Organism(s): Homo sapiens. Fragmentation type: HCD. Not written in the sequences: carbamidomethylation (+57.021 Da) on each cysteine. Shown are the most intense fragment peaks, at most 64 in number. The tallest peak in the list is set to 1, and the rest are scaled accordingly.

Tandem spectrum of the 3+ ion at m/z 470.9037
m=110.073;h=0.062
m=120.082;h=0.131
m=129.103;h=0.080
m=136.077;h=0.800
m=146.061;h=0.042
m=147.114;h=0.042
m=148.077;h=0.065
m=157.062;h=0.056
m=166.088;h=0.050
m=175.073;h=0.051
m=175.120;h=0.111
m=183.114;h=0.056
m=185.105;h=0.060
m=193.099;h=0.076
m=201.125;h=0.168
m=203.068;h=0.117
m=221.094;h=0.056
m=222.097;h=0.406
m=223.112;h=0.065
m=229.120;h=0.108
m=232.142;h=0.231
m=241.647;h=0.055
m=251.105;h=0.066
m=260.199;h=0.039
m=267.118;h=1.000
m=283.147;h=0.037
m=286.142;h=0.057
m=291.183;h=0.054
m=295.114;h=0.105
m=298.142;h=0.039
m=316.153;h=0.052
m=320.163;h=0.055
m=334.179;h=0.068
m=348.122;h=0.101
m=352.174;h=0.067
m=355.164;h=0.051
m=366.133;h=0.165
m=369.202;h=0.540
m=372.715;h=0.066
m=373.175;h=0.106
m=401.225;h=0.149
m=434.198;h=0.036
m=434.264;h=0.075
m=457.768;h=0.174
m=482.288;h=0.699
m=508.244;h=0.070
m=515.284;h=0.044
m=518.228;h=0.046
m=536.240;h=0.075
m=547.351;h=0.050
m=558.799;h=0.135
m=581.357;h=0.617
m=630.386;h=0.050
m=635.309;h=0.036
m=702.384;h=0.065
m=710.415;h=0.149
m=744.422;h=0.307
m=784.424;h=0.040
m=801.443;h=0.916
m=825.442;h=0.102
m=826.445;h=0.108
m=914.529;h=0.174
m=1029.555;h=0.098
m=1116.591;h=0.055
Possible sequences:
1. MYSDLGYVIHGR, probability 99%
Modifications: none; Theoretical neutral mass: 1409.6762 Da; Organism: Homo sapiens; Stretches of unproven order: M1-Y2
Peak labels: imm(H) = 110.073; imm(Y) = 136.077; int SD-CO = 175.073; y1 = 175.120; y3 2+ = 185.105; int GY-CO = 193.099; int DL-CO = 201.125; int SD = 203.068; int GY = 221.094; int DL = 229.120; y2 = 232.142; y4 2+ = 241.647; int YS = 251.105; a2 = 267.118; int DLG = 286.142; y5 2+ = 291.183; b2 = 295.114; int SDL-H2O = 298.142; int SDL = 316.153; int GYV = 320.163; int LGY = 334.179; int YSD-H2O = 348.122; y3-NH3 = 352.174; int YSD = 366.133; y3 = 369.202; y6 2+ = 372.715; int SDLG = 373.175; y7 2+ = 401.225; y8 2+ = 457.768; y4 = 482.288; y9 2+ = 515.284; y10 2+ = 558.799; y5 = 581.357; y6 = 744.422; y7-NH3 = 784.424; y7 = 801.443; y8 = 914.529; y9 = 1029.555; y10 = 1116.591